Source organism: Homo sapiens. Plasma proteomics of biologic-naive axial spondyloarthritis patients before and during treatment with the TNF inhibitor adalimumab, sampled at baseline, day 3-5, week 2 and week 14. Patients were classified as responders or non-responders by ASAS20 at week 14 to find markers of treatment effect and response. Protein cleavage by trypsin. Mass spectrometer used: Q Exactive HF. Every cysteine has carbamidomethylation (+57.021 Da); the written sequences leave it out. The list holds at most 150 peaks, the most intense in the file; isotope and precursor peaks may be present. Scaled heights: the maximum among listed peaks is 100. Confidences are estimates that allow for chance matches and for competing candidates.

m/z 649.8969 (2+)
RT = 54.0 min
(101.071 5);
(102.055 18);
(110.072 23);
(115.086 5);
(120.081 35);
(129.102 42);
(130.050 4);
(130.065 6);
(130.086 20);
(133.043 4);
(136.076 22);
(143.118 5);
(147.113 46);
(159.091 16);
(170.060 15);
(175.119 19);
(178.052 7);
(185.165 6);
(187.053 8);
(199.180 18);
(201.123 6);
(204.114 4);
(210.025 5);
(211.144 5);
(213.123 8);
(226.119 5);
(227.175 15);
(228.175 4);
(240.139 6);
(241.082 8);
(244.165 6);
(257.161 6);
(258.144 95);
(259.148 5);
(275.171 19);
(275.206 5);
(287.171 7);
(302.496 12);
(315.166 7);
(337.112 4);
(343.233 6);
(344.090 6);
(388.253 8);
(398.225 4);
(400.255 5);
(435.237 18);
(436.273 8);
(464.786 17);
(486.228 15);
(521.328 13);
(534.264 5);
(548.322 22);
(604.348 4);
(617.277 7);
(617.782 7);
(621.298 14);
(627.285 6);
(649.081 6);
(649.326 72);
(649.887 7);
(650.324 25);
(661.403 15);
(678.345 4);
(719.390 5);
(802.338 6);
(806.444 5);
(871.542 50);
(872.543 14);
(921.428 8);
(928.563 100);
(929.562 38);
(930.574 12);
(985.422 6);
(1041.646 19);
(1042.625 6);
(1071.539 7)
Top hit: SGLIGPLIICKK
Probability: 0.50
Other candidates: SGLIGPLLICKK 0.50
These differ only by I and L, which have the same mass.
Neutral mass: 1297.779 Da
Peak annotations, assuming the first:
147.113: y_1
275.206: y_2
435.237: y_3
548.322: y_4
661.403: y_5
871.542: y_7
436.273: y_7^2
928.563: y_8
464.786: y_8^2
1041.646: y_9
521.328: y_9^2
258.144: b_3
129.102: y_1-H2O
130.086: y_1-NH3
199.180: LI-CO internal
211.144: PL internal
227.175: LI internal
133.043: imm. C(cam)
259.148: b_3 isotope
872.543: y_7 isotope
929.562: y_8 isotope
930.574: y_8 2nd isotope